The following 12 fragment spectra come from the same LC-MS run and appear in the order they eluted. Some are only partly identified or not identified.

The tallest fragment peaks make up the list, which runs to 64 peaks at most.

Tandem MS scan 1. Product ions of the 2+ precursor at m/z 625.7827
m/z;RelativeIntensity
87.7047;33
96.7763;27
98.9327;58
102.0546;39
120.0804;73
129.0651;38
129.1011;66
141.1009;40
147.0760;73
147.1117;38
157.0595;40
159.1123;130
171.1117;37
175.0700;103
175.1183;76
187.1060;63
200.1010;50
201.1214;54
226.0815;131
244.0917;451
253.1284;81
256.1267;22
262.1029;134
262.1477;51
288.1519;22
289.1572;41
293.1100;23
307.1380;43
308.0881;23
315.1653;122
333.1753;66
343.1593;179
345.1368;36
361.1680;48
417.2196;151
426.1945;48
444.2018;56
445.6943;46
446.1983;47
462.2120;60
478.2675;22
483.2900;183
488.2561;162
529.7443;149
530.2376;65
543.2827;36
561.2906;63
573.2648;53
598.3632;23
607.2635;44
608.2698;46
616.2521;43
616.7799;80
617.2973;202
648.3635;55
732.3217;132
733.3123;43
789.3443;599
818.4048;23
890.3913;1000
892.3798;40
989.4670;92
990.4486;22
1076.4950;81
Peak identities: no ion series assigned
Interpretation: unknown
Neutral mass: 1249.551 Da

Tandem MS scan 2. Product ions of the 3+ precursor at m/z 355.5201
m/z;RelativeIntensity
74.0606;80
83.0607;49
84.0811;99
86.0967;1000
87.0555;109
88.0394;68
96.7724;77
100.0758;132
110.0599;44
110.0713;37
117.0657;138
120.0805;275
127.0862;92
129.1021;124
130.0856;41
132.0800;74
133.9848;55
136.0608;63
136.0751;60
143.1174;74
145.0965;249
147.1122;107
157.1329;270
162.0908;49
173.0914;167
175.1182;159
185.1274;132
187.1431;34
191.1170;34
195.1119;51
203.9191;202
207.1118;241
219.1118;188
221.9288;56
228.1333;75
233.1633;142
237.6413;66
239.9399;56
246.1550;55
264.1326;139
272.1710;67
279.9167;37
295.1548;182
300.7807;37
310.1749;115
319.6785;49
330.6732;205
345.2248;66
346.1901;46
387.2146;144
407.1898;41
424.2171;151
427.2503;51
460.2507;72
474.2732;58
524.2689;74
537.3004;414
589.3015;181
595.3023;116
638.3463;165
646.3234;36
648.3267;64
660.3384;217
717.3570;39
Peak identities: no ion series assigned
Interpretation: unidentified
Neutral mass: 1063.538 Da

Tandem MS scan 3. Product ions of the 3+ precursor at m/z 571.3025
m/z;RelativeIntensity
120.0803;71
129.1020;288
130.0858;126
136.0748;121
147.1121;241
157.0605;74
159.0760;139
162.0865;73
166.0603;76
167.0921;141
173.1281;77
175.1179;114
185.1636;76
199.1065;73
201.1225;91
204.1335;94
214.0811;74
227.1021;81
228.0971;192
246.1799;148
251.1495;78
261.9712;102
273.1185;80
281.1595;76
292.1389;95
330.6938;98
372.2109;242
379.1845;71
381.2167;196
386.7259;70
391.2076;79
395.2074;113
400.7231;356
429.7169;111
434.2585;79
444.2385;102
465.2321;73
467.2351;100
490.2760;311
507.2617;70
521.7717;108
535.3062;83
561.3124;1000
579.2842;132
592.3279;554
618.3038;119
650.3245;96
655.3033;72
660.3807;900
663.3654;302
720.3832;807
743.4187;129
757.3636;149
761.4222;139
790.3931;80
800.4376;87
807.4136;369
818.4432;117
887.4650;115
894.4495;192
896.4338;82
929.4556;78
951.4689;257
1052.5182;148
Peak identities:
y1 +K: 147.1121
y2 +V: 246.1799
y4 +ST: 434.2585
y5 +T: 535.3062
y6 +G: 592.3279
y7 +A: 663.3654
y8 +G: 720.3832
y9 +S: 807.4136
y10 +S: 894.4495
y11 +G: 951.4689
y12 +T: 1052.5182
b2 +H(cam)P: 292.1389
b3 +V: 391.2076
b4 +V: 490.2760
b5 +A: 561.3124
b5^2+: 281.1595
b6 +V: 660.3807
b6^2+: 330.6938
b7 +T: 761.4222
b7^2+: 381.2167
b8 +G: 818.4432
y1-H2O: 129.1020
y1-NH3: 130.0858
y9-NH3: 790.3931
y9-H2O^2+: 395.2074
y11-H2O^2+: 467.2351
b7-H2O: 743.4187
b7-H2O^2+: 372.2109
b8-H2O: 800.4376
b8-H2O^2+: 400.7231
b9-H2O: 887.4650
b9-H2O^2+: 444.2385
a1: 167.0921
TG internal: 159.0760
VT-CO internal: 173.1281
VT internal: 201.1225
SGAG internal: 273.1185
Interpretation: H(cam)PVVAVTGSSGAGTSTVK
Probability correct: 65%
Other candidates: (cam)-HPVVAVTGSSGAGTSTVK (5%)
Positional isomers that this scan does not fully resolve.
Neutral mass: 1710.886 Da

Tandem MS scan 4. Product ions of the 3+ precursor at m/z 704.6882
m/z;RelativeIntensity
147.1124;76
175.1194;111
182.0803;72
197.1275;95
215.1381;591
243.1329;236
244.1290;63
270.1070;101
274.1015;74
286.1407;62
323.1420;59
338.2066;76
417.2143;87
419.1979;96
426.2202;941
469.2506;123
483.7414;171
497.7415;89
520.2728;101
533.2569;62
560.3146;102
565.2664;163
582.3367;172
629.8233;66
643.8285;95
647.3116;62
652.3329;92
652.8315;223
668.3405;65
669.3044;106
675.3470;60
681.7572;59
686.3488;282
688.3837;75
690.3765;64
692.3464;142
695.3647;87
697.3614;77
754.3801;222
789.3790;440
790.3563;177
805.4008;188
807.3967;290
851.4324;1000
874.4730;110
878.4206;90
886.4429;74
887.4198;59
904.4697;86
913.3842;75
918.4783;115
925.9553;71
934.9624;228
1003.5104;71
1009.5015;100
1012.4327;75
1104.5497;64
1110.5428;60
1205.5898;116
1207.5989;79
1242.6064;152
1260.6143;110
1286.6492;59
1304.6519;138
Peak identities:
y1 +K: 147.1124
y5: 469.2506
y6 +L: 582.3367
y7 +D: 697.3614
y8 +G: 754.3801
y9 +P: 851.4324
y9^2+: 426.2202
y11 +GT: 1009.5015
y12 +T: 1110.5428
y13 +P: 1207.5989
y14 +P: 1304.6519
y14^2+: 652.8315
y18^2+: 878.4206
y19^2+ +L: 934.9624
b2 +EI: 243.1329
b7: 807.3967
b12: 1260.6143
y9-H2O^2+: 417.2143
y14-H2O: 1286.6492
y14-H2O^2+: 643.8285
y19-H2O^2+: 925.9553
b3-H2O: 338.2066
b6-H2O: 675.3470
b7-H2O: 789.3790
b8-H2O: 886.4429
b8-NH3: 887.4198
b12-H2O: 1242.6064
a2: 215.1381
PGD internal: 270.1070
GDL internal: 286.1407
AHN internal: 323.1420
Interpretation: EILEAHNPPTGTPGDLGAGHK via the M+1 peak
Probability correct: 99%
Formula: C91H143N27O31 | Intensity explained: 65% | Cleavages seen: 12 of 20 | Neutral mass: 2111.043 Da (M+1 peak)

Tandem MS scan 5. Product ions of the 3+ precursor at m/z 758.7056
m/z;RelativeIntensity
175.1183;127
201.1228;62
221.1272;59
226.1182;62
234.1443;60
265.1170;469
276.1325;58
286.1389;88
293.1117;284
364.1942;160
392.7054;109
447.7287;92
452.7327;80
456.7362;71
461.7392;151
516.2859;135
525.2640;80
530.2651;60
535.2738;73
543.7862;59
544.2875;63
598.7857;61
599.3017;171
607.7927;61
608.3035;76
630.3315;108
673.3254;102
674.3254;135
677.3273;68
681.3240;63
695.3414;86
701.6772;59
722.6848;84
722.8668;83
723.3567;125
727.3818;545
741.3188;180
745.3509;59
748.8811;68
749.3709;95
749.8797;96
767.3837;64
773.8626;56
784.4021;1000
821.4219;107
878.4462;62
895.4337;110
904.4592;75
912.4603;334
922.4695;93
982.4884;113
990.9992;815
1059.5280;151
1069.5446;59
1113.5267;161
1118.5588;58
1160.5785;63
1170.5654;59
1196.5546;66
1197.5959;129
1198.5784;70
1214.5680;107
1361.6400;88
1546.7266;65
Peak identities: no ion series assigned
Interpretation: no peptide assigned
Neutral mass: 2273.095 Da

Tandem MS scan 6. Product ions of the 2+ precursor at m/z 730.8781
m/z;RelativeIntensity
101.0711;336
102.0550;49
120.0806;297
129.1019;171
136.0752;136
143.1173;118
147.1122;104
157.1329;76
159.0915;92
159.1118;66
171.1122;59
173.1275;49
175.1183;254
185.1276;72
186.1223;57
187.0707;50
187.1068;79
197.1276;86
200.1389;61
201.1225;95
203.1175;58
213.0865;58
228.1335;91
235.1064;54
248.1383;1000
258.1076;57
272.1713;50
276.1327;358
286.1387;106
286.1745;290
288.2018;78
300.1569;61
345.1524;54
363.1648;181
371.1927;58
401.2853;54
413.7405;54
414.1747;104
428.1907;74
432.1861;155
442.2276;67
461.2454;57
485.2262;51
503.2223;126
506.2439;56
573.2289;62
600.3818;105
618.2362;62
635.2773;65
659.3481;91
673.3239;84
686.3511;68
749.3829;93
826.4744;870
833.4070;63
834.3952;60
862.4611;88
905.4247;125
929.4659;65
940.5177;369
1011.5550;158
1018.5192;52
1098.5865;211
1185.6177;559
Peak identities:
y1 +R: 175.1183
y2 +I: 288.2018
y3 +L: 401.2853
y5 +AQ: 600.3818
y7 +PE: 826.4744
y7^2+: 413.7405
y8 +N: 940.5177
y9 +A: 1011.5550
y10 +S: 1098.5865
y11 +S: 1185.6177
b2 +(cam)-AF: 276.1327
b3 +S: 363.1648
b6 +SAN: 635.2773
b3-H2O: 345.1524
b4-H2O: 432.1861
b5-H2O: 503.2223
a1: 101.0711
a2: 248.1383
FS internal: 235.1064
EAQL internal: 442.2276
imm E: 102.0550
imm F: 120.0806
Interpretation: (cam)-AFSSANPEAQLIR
Probability correct: 65%
Neutral mass: 1459.742 Da

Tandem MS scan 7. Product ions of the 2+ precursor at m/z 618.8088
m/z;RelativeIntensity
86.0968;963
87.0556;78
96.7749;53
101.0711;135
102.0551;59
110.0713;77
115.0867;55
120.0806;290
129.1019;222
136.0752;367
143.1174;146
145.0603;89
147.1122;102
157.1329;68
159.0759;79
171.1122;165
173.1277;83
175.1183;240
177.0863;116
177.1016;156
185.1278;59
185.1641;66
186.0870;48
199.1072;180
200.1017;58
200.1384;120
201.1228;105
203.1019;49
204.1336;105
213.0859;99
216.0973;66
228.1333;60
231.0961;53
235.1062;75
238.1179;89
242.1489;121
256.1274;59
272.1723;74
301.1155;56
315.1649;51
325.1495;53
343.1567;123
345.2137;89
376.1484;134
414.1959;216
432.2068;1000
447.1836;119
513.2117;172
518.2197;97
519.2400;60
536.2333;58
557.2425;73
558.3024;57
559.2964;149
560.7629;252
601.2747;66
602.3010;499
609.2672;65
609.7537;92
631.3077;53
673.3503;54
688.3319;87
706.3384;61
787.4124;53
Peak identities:
y2 +SA: 177.0863
y5 +PTG: 432.2068
b2 +ET: 231.0961
b5 +YAA: 536.2333
b7 +LG: 706.3384
y2-H2O: 159.0759
y3-H2O: 216.0973
y5-H2O: 414.1959
b2-H2O: 213.0859
b3-H2O: 376.1484
b4-H2O: 447.1836
b5-H2O: 518.2197
b6-H2O: 631.3077
b7-H2O: 688.3319
a1: 102.0551
a2: 203.1019
LG-CO internal: 143.1174
GS internal: 145.0603
AL-CO internal: 157.1329
LG internal: 171.1122
AL internal: 185.1278
PT internal: 199.1072
YA internal: 235.1062
PTG-H2O internal: 238.1179
ALG internal: 242.1489
PTG internal: 256.1274
imm L/I: 86.0968
imm Y: 136.0752
Interpretation: ETYAALGVPTGSA
Probability correct: 90%
Formula: C54H85N13O20 | Intensity explained: 54% | Cleavages seen: 5 of 12 | Neutral mass: 1235.603 Da

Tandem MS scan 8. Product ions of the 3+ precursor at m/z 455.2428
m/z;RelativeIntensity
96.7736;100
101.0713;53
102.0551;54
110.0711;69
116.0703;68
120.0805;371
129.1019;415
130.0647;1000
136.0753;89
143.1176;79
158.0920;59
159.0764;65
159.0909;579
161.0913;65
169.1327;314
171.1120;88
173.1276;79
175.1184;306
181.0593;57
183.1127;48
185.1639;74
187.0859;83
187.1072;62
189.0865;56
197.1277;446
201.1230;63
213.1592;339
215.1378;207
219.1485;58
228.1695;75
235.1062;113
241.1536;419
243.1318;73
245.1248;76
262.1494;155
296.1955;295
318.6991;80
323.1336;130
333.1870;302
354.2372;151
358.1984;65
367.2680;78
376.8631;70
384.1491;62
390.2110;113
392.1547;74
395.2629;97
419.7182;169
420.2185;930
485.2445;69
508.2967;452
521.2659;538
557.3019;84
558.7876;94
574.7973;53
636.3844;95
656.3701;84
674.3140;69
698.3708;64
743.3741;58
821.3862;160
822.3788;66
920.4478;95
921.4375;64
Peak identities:
y1 +R: 175.1184
y2 +S: 262.1494
y3 +A: 333.1870
y4 +S: 420.2185
y5 +T: 521.2659
y8 +GGW: 821.3862
b2 +VP: 197.1277
b3 +V: 296.1955
b4 +V: 395.2629
b7 +FGG: 656.3701
y1-NH3: 158.0920
y2-NH3: 245.1248
y11-H2O^2+: 574.7973
a2: 169.1327
a4: 367.2680
SA internal: 159.0764
TS-CO internal: 161.0913
TS internal: 189.0865
PVVFGG internal: 557.3019
imm F: 120.0805
imm W: 159.0909
Interpretation: VPVVFGGWTSASR via the M+1 peak
Probability correct: 99%
Formula: C63H95N17O17 | Intensity explained: 47% | Cleavages seen: 10 of 12 | Neutral mass: 1362.707 Da (M+1 peak)

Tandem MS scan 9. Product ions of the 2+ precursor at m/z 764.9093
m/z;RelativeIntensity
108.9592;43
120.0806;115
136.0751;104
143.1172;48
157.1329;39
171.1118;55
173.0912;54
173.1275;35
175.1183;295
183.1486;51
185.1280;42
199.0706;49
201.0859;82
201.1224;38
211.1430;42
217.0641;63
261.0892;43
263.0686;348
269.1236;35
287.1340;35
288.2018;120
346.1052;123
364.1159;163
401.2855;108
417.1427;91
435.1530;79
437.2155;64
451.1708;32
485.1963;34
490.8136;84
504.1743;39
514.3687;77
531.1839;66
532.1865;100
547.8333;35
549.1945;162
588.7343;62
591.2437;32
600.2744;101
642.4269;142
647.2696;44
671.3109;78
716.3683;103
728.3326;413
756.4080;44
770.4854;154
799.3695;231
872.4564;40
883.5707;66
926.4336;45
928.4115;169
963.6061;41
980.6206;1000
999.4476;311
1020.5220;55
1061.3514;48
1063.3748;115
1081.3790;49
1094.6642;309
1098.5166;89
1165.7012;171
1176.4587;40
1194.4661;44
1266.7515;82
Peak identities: no ion series assigned
Interpretation: no reliable match
Neutral mass: 1527.804 Da

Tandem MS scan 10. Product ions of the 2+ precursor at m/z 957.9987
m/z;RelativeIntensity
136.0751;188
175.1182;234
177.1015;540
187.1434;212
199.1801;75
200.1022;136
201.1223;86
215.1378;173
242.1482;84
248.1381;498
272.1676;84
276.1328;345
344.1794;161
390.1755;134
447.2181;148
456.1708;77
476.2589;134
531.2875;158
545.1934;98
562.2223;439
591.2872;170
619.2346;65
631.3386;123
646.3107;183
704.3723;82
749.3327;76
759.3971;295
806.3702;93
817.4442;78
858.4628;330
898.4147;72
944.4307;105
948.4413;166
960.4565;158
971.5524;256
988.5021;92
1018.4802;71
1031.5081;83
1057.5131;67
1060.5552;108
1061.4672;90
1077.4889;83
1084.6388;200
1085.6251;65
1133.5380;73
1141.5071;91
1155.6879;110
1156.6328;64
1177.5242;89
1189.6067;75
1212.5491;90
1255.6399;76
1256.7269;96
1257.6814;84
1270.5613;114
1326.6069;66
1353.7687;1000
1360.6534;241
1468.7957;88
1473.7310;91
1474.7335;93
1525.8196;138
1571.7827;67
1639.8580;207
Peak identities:
y1 +R: 175.1182
y4 +NEL: 531.2875
y5 +D: 646.3107
y6 +I: 759.3971
y7 +V: 858.4628
y8 +L: 971.5524
y9 +L: 1084.6388
y11 +TA: 1256.7269
y12 +P: 1353.7687
y13 +D: 1468.7957
y14 +G: 1525.8196
y15 +N: 1639.8580
b2 +(cam)-FA: 276.1328
b3 +N: 390.1755
b5 +GD: 562.2223
b9: 944.4307
b10 +L: 1057.5131
b5-NH3: 545.1934
a1: 177.1015
a2: 248.1381
Interpretation: (cam)-FANGDPTALLVIDNELR
Probability correct: 70%
Neutral mass: 1913.983 Da

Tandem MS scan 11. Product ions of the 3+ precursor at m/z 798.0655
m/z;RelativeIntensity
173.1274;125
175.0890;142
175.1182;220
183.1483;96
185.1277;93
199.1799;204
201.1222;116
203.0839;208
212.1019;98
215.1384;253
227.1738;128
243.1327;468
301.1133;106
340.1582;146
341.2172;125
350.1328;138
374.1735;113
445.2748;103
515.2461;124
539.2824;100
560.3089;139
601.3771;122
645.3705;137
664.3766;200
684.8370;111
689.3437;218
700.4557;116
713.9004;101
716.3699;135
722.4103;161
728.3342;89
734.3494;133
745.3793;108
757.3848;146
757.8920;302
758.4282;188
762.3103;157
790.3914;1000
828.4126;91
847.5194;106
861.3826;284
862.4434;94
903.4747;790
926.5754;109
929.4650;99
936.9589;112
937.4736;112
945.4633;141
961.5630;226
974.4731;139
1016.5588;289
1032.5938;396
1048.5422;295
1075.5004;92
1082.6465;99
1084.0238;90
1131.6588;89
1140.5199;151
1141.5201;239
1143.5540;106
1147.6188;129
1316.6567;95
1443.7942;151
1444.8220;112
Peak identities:
y4: 445.2748
y6 +ED: 689.3437
y7 +T: 790.3914
y8 +I: 903.4747
y9 +L: 1016.5588
y12 +N(deam)GQ: 1316.6567
b2 +AM: 203.0839
b7: 762.3103
b8 +V: 861.3826
b9 +L: 974.4731
y14-NH3^2+: 757.3848
a2: 175.0890
N(deam)GQ internal: 301.1133
MIE internal: 374.1735
y14-NH3^2+ isotope: 757.8920
Interpretation: AMIEDMAVLTN(deam)GQLITEDQGLK via the M+1 peak
Probability correct: 85%
Formula: C101H171N25O37S2 | Intensity explained: 36% | Cleavages seen: 10 of 21 | Neutral mass: 2391.175 Da (M+1 peak)

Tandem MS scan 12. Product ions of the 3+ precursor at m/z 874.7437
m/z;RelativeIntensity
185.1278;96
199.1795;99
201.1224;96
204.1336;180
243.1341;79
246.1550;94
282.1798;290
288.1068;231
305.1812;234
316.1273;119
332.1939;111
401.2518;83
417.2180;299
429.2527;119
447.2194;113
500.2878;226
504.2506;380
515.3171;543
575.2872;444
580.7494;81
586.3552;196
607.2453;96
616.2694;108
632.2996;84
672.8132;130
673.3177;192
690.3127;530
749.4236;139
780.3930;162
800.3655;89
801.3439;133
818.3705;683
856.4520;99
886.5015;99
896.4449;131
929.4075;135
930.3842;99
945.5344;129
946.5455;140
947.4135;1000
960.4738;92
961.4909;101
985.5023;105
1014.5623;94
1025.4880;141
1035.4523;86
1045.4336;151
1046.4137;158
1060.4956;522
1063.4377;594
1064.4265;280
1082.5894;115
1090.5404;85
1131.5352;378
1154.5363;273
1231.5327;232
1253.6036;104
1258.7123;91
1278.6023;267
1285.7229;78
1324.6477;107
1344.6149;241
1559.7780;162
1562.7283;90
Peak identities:
y2 +AR: 246.1550
y4 +GN: 417.2180
y5 +S: 504.2506
y6 +A: 575.2872
y7 +D: 690.3127
y8 +Q: 818.3705
y9 +E: 947.4135
y10 +I: 1060.4956
y11 +A: 1131.5352
y12 +F: 1278.6023
y15 +PAL: 1559.7780
y15^2+: 780.3930
b2 +WE: 316.1273
b4 +YQ: 607.2453
b9: 1063.4377
b11 +PA: 1231.5327
b12 +L: 1344.6149
b14 +FA: 1562.7283
y8-H2O: 800.3655
y8-NH3: 801.3439
y9-H2O: 929.4075
y9-NH3: 930.3842
b9-H2O: 1045.4336
b9-NH3: 1046.4137
a9: 1035.4523
AL internal: 185.1278
IE internal: 243.1341
PAL internal: 282.1798
ALF internal: 332.1939
PALFA internal: 500.2878
Interpretation: WEYQN(deam)GQGVPALFAIEQDASGNAR
Probability correct: 90%
Other candidates: WEYQNGQ(deam)GVPALFAIEQDASGNAR (5%)
Positional isomers that this scan does not fully resolve.
Formula: C115H168N32O39 | Intensity explained: 62% | Cleavages seen: 14 of 23 | Neutral mass: 2621.209 Da

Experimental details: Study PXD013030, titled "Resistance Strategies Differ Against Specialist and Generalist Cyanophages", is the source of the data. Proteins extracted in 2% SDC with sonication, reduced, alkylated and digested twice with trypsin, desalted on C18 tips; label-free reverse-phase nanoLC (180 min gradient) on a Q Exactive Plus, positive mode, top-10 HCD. The protein sample was treated with trypsin for digestion. Tandem mass spectra were obtained by HCD.